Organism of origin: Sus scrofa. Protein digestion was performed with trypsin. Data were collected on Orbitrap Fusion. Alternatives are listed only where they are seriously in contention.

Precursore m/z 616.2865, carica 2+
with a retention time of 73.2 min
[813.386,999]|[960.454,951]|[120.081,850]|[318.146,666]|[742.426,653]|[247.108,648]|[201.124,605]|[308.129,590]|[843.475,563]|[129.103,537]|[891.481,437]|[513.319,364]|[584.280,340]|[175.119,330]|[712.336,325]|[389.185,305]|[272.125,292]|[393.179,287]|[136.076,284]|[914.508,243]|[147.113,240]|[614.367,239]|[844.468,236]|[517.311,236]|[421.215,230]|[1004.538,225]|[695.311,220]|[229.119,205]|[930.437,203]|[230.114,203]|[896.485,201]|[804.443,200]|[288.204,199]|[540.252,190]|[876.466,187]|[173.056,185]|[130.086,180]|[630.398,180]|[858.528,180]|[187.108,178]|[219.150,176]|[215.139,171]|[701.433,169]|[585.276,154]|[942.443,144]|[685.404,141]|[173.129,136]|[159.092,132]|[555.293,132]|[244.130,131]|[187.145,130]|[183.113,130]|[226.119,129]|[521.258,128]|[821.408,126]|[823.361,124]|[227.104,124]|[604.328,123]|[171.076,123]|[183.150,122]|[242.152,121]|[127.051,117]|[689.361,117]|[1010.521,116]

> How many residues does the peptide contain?
10 residues long.

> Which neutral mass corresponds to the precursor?
Take the m/z, subtract 1.00728, multiply what remains by 2, and you get 1230.558 Da.

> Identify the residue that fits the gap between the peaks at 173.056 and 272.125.
A residue mass of 99.068, that of valine (V), matches the observed gap of 99.069.

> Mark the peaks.
y1 147.11
y2 308.13
y3 421.22
y4 584.28
y5 712.34
y6 813.39
y7 960.45
b2 173.06
b3 272.13
y1-H2O 129.10
y1-NH3 130.09
y5-NH3 695.31
y7-H2O 942.44
y8-H2O++ 521.26
a3 244.13
internal TQY 393.18
immonium F 120.08
immonium Y 136.08

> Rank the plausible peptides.
1. GDVFTQYIC(+58.01)K: confident

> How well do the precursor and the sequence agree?
We calculate m/z 616.2868, so the error is -0.5 ppm.

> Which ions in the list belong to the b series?
b2 and b3.